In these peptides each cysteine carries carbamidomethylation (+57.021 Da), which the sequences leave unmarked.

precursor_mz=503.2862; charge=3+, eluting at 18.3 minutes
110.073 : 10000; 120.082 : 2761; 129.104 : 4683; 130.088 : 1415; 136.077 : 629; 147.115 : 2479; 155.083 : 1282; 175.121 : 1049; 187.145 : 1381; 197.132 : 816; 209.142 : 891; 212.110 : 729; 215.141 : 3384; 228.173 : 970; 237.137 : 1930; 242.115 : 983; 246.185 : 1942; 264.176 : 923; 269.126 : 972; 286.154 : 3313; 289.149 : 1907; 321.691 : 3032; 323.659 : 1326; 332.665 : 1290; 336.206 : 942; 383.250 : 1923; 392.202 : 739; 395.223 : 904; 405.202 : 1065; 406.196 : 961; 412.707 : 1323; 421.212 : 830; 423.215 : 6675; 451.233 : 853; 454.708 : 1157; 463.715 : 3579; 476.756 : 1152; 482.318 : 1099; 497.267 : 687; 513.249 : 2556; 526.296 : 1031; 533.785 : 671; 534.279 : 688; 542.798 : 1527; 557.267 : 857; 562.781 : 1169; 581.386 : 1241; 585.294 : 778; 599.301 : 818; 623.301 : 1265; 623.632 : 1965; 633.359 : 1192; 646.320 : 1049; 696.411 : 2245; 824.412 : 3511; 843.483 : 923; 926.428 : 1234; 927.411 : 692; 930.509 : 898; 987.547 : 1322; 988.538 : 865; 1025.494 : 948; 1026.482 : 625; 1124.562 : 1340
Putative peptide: EITIVKPQESAHR [medium]
Precursor neutral mass: 1506.837 Da
Peak identities: 110.07 Imm-H; 824.41 y7; 215.14 a2; 412.71 y7^2; 633.36 y11^2; 476.76 y8^2; 175.12 y1; 526.30 y9^2; 599.30 y5; 497.27 precursor-H2O^3

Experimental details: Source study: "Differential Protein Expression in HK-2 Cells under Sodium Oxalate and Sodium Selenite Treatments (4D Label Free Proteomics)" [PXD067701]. The sample comes from Homo sapiens. Urea lysis, FASP trypsin digestion; nanoLC (EASY nLC 1200, 30 cm C18, 150 min gradient) on Q Exactive HF-X, data-dependent acquisition, HCD top 60. Sample details: strain: HK-2; material: cells. The digest was prepared with trypsin. Precursors were fragmented using HCD.